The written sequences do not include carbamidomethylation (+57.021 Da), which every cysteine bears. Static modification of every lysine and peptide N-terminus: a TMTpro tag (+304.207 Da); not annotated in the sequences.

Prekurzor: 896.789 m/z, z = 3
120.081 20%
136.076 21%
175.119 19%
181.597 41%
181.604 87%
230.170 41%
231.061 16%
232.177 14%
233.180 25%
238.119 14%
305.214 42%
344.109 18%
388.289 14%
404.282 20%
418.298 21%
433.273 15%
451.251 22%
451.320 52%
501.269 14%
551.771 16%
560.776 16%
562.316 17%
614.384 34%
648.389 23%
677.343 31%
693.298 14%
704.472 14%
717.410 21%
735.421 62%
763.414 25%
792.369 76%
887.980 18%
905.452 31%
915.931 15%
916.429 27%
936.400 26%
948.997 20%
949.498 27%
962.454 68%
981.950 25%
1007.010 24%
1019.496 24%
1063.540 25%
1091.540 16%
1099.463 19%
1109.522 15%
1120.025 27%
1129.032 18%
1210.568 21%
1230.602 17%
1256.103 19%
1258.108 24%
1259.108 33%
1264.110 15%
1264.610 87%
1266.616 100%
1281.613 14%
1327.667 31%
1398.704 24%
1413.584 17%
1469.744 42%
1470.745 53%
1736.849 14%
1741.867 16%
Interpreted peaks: none made
Assignment: no peptide assigned

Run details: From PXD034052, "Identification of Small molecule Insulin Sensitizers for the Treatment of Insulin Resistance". The sample was sourced from Mus musculus. Experimental condition: multiplex: pooled TMTpro-16plex channels of mixed experimental conditions. Protease: trypsin. Instrument: Orbitrap Eclipse; fragmentation: HCD.